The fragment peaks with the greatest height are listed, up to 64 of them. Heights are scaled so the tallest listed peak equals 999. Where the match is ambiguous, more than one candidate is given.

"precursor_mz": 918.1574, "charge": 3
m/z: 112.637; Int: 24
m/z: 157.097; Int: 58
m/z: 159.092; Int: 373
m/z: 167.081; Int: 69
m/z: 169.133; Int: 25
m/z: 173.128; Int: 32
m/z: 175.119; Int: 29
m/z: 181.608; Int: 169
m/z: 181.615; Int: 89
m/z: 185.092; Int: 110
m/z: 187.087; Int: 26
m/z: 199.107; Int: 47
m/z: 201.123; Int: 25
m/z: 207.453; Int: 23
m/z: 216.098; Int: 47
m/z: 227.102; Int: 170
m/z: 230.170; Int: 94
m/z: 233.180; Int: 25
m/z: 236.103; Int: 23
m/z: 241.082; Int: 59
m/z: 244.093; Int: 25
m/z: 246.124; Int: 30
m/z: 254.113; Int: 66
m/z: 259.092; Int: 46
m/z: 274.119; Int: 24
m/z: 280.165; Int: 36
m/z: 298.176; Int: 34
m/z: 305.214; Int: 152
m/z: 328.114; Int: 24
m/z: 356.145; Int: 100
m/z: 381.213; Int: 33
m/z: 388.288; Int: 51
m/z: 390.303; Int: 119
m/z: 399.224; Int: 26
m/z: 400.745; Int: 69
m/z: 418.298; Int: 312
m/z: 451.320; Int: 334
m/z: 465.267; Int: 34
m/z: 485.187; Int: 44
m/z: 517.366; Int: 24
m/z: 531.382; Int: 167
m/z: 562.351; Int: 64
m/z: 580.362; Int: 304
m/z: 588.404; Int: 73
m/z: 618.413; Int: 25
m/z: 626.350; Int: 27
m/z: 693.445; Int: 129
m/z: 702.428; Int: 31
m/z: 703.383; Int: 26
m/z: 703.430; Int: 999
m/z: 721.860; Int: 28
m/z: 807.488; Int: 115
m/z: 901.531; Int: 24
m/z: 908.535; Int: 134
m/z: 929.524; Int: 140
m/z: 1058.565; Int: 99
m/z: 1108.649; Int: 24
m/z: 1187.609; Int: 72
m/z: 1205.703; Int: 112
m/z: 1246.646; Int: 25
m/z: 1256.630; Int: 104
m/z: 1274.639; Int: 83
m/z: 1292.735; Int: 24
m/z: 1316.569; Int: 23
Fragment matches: y1 +K(+304.21) = 451.320; y2 +E = 580.362; y3 +L = 693.445; y4 +N = 807.488; y5 +T = 908.535; y7 +SL = 1108.649; y8 +P = 1205.703; y9 +S = 1292.735; b1 +(+304.21)-I = 418.298; b2 +L = 531.382; b3 +G = 588.404; b4 +D = 703.430; b6 +PE = 929.524; b7 +E = 1058.565; b8 +E = 1187.609; b9 +S = 1274.639; y2-H2O = 562.351; b9-H2O = 1256.630; a1 = 390.303; a6 = 901.531; a9 = 1246.646; SP-CO internal = 157.097; SP-H2O internal = 167.081; SL-CO internal = 173.128; SP internal = 185.092; PE-CO internal = 199.107; SL internal = 201.123; TN internal = 216.098; PE internal = 227.102; EE-H2O internal = 241.082; SW-CO internal = 246.124; EE internal = 259.092; SW internal = 274.119; PSL-H2O internal = 280.165; PSL internal = 298.176; PEE internal = 356.145; PSLT internal = 399.224; PEEE internal = 485.187; PSLTNL internal = 626.350; imm W = 159.092; tag ion = 305.214
ID: (+304.21)-ILGDPEEESWSPSLTNLEK(+304.21)
Certainty: 0.99
Modifications: a TMTpro tag on the N-terminus and a TMTpro tag on K19
Formula: C110[13C]14H196N24[15N]4O41
Precursor mass error: +1.4 ppm
Matched intensity: 83%
Taxon: Homo sapiens
Observed mass: 2751.450 Da
Stretches of unproven order: P5-E6, S13-L14

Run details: The biological material was derived from Homo sapiens. Experimental condition: material: Merkel cell carcinoma cells. Proteolysis: trypsin. Acquired on Orbitrap Eclipse with HCD.